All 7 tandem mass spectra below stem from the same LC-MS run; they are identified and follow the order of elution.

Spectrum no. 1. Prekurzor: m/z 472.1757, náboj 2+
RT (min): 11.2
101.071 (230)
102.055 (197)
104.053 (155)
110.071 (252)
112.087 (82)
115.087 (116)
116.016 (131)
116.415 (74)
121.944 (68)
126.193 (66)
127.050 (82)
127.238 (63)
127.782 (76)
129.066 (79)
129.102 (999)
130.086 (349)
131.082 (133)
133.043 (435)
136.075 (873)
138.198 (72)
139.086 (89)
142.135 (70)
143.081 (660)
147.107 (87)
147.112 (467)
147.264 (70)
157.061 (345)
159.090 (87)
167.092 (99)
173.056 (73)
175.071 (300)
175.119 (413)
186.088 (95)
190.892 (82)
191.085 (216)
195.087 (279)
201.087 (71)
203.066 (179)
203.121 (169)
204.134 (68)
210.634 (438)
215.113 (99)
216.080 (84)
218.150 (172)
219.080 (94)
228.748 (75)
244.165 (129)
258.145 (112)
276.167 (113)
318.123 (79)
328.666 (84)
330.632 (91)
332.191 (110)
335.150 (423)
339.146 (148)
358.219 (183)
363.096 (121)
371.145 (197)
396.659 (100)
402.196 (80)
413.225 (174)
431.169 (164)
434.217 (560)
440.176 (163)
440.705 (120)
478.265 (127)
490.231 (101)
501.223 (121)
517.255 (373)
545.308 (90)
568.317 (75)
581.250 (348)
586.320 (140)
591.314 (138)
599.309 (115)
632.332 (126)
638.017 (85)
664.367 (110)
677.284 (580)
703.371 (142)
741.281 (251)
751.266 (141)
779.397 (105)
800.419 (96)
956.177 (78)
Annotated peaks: 175.119 y1 +R, 335.150 y2 +C[Carbamidomethyl], 434.217 y3 +V, 581.250 y4 +M[Oxidation], 741.281 y5 +C[Carbamidomethyl], 371.145 y5^2, 203.066 b2 +SD, 363.096 b3 +C[Carbamidomethyl], 318.123 y2-NH3, 517.255 y4-CH4SO, 677.284 y5-CH4SO, 339.146 y5-CH4SO^2, 175.071 a2, 440.176 prec-CH4SO^2, 104.053 imm M, 112.087 imm R-NH3, 133.043 imm C(cam)
Peptide: SDC[Carbamidomethyl]M[Oxidation]VC[Carbamidomethyl]R 0.99
Calculated monoisotopic mass: 942.3358 Da
Cleavages seen: 5 of 6

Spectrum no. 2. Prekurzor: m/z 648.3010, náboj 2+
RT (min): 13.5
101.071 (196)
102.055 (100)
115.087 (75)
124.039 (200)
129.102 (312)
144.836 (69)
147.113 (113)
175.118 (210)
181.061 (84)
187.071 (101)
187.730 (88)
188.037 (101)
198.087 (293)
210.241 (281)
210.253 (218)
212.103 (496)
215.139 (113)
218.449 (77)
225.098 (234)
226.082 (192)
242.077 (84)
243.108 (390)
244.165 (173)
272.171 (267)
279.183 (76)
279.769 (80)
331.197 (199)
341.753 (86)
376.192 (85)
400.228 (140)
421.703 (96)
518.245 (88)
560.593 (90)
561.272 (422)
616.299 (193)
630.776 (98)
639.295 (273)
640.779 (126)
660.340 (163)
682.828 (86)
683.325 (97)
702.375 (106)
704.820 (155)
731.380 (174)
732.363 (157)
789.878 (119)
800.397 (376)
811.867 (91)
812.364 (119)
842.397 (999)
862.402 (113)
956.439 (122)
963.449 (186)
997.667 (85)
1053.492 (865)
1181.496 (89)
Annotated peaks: 175.118 y1 +R, 272.171 y2 +P, 400.228 y3 +Q, 616.299 y5 +TD, 842.397 y7 +PE, 421.703 y7^2, 956.439 y8 +N, 1053.492 y9 +P, 243.108 b2 +QN, 518.245 y9-H2O^2, 225.098 b2-H2O, 226.082 b2-NH3, 101.071 a1, 639.295 prec-H2O^2, 212.103 int(NP), 102.055 imm E
Peptide: QNPNPETDQPR 0.99
Calculated monoisotopic mass: 1294.5902 Da
Cleavages seen: 7 of 10

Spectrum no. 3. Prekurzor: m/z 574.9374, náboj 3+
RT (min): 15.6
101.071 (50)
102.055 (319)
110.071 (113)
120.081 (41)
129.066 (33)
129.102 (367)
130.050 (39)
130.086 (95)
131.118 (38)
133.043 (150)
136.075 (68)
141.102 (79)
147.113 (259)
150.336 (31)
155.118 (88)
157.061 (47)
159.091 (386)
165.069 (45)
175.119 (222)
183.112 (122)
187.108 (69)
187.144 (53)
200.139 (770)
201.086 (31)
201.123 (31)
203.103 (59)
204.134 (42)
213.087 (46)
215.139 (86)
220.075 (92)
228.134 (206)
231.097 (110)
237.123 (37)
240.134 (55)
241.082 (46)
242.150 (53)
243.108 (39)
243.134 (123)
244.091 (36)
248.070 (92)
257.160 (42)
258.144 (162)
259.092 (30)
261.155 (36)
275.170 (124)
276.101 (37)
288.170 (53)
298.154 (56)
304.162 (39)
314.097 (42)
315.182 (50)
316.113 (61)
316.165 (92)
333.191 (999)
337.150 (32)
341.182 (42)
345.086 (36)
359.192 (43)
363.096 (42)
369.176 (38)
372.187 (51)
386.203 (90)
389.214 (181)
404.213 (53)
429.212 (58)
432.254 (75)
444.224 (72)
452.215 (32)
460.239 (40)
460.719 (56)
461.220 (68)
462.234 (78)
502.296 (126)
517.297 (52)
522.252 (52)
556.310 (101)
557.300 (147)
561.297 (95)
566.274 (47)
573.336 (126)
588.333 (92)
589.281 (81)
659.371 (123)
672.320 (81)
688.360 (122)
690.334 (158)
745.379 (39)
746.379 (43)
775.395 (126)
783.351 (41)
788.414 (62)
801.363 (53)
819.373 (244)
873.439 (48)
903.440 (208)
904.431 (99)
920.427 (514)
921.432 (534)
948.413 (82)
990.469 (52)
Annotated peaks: 147.113 y1 +K, 275.170 y2 +Q, 389.214 y3 +N, 502.296 y4 +L, 573.336 y5 +A, 688.360 y6 +D, 775.395 y7 +S, 904.431 y8 +E, 258.144 b2 +KE, 359.192 b3 +T, 460.239 b4 +T, 589.281 b5 +E, 690.334 b6 +T, 819.373 b7 +E, 948.413 b8 +E, 129.102 y1-H2O, 130.086 y1-NH3, 257.160 y2-H2O, 372.187 y3-NH3, 556.310 y5-NH3, 240.134 b2-H2O, 341.182 b3-H2O, 672.320 b6-H2O, 801.363 b7-H2O, 101.071 imm Q, 102.055 imm E
Peptide: KETTETEESDALNQK 0.99
Calculated monoisotopic mass: 1721.7956 Da
Cleavages seen: 13 of 14
Probable co-eluting peptide: C[Carbamidomethyl]SDEAALEQK, charge 2, m/z 575.76; its peaks: 248.070 b2, 363.096 b3, 404.213 y3, 517.297 y4, 588.333 y5, 659.371 y6, 788.414 y7, 903.440 y8, 990.469 y9

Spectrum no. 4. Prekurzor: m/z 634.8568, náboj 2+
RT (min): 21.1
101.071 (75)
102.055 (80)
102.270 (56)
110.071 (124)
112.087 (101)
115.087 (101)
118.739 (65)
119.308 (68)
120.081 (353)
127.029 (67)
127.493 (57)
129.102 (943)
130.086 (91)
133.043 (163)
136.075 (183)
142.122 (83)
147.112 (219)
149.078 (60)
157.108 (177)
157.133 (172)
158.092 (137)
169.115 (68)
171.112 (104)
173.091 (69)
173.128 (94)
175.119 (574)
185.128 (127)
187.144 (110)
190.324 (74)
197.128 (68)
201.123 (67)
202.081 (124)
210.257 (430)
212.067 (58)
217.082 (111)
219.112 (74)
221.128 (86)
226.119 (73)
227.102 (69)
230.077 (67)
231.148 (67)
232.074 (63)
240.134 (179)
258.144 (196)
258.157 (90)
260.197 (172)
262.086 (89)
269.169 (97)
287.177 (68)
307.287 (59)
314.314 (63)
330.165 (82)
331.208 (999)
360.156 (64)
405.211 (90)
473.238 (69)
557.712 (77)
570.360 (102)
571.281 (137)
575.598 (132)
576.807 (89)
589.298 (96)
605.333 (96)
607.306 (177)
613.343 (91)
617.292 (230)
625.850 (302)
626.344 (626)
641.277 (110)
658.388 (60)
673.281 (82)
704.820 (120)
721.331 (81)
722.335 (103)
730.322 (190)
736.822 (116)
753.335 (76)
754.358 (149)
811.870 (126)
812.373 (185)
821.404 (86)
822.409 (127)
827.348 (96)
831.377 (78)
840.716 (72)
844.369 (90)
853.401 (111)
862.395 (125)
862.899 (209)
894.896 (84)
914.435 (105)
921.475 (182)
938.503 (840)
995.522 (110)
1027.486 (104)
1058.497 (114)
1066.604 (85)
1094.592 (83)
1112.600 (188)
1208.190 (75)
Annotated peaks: 175.119 y1 +R, 331.208 y3 +GV, 658.388 y6 +VID, 1112.600 y11, 938.503 b9, 995.522 b10 +G, 1094.592 b11 +V, 157.108 y1-H2O, 158.092 y1-NH3, 921.475 b9-NH3, 1066.604 a11, 625.850 prec-H2O^2, 626.344 prec-NH3^2, 101.071 imm Q, 112.087 imm R-NH3
Peptide: RPGQTAVIDGVR 0.90
Calculated monoisotopic mass: 1267.6997 Da
Cleavages seen: 5 of 11

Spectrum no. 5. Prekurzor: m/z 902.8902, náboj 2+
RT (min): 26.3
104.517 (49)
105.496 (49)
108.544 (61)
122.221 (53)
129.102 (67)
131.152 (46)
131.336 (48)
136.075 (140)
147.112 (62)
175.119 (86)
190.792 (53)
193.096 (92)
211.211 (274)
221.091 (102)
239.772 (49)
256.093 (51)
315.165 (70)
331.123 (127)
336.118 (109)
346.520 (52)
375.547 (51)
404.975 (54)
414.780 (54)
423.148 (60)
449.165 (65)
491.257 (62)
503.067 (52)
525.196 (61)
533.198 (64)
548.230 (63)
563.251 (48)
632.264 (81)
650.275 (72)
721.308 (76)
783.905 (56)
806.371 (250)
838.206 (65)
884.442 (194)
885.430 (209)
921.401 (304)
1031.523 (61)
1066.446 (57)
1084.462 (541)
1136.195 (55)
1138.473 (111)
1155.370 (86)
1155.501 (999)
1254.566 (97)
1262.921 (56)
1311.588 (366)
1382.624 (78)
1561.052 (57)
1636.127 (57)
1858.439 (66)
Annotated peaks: 175.119 y1 +R, 491.257 y4 +NTT, 806.371 y7 +SNN, 921.401 y8 +D, 1084.462 y9 +Y, 1155.501 y10 +A, 1254.566 y11 +V, 1311.588 y12 +G, 1382.624 y13 +A, 221.091 b2 +GY, 336.118 b3 +D, 423.148 b4 +S, 650.275 b7 +AGV, 721.308 b8 +A, 1066.446 y9-H2O, 1138.473 y10-NH3, 533.198 b6-H2O, 632.264 b7-H2O, 193.096 a2, 315.165 int(SAGV), 331.123 int(DSAG), 136.075 imm Y
Peptide: GYDSAGVAYDSNNNTTR 0.99
Calculated monoisotopic mass: 1803.7660 Da
Cleavages seen: 11 of 16

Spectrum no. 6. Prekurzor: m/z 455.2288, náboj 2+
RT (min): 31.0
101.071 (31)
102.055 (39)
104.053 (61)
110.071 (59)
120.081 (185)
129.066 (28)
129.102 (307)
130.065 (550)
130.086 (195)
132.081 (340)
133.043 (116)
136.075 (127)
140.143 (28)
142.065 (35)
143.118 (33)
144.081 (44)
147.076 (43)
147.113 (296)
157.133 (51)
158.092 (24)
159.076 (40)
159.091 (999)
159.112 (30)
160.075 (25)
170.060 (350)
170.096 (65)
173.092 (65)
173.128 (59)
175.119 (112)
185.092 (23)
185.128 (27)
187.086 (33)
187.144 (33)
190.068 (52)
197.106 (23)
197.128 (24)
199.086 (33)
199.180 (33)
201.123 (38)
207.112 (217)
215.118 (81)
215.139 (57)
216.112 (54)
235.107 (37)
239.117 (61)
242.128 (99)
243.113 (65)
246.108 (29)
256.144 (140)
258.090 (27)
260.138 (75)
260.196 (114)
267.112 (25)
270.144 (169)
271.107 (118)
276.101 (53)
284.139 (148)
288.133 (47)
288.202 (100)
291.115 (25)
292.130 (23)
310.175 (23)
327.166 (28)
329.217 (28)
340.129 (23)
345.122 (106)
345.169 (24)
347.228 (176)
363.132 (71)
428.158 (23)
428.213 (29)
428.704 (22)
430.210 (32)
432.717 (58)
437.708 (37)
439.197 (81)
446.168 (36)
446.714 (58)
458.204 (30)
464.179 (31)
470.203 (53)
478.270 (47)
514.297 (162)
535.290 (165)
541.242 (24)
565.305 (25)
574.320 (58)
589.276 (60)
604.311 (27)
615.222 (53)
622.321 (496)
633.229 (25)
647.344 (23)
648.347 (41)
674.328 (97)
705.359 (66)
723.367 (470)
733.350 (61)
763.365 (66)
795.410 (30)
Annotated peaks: 147.113 y1 +K, 260.196 y2 +I, 347.228 y3 +S, 478.270 y4 +M, 535.290 y5 +G, 622.321 y6 +S, 723.367 y7 +T, 288.133 b2 +WT, 129.102 y1-H2O, 130.086 y1-NH3, 329.217 y3-H2O, 604.311 y6-H2O, 705.359 y7-H2O, 260.138 a2, 446.714 prec-NH3^2, 246.108 int(TSG), 258.090 int(SGM-H2O), 276.101 int(SGM), 363.132 int(SGMS), 104.053 imm M, 159.091 imm W
Peptide: WTSGMSIK 0.99
Calculated monoisotopic mass: 908.4426 Da
Cleavages seen: 7 of 7

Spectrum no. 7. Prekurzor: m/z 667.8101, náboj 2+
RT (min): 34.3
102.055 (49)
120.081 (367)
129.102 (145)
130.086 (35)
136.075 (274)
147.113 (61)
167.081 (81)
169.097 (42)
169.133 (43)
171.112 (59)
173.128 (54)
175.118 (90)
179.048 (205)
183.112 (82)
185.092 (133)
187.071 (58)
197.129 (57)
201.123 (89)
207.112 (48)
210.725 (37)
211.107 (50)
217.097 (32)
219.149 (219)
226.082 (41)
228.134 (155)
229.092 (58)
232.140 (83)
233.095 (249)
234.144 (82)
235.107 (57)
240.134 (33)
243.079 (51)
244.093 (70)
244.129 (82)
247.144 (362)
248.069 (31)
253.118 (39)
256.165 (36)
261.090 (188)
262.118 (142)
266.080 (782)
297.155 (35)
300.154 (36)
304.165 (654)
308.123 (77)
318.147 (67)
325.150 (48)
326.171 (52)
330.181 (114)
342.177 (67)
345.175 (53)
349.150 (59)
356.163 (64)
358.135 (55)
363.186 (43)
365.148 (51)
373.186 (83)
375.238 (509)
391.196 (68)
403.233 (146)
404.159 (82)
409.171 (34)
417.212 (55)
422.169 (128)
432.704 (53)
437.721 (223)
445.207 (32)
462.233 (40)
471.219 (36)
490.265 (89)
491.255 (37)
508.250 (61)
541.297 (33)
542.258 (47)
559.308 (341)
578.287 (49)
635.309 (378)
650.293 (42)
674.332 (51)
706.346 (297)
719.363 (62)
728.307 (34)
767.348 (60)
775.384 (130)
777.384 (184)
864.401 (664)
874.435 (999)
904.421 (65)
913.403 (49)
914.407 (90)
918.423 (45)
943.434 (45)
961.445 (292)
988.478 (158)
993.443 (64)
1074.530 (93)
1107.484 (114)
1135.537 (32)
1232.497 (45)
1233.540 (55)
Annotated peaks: 175.118 y1 +R, 232.140 y2 +G, 508.250 y4 +FE, 767.348 y6 +VC[Carbamidomethyl], 864.401 y7 +P, 432.704 y7^2, 993.443 y8 +E, 1107.484 y9 +N, 228.134 b2 +LN, 342.177 b3 +N, 471.219 b4 +E, 211.107 b2-NH3, 325.150 b3-NH3, 102.055 imm E, 120.081 imm F
Peptide: LNNEPVC[Carbamidomethyl]FEGR 0.99
Calculated monoisotopic mass: 1333.6085 Da
Cleavages seen: 7 of 10
Probable co-eluting peptide: LSFNPAAGSSSAAR, charge 2, m/z 668.34; its peaks: 201.123 b2, 462.233 b4, 491.255 y5, 578.287 y6, 635.309 y7, 706.346 y8, 777.384 y9, 874.435 y10, 988.478 y11

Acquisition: Sampled organism(s): Actinia fragacea. Experimental condition: material: nematocysts; extract: SDT buffer protein extract, trypsin digest. The peptides come from proteins digested with trypsin. Recorded on Q Exactive HF.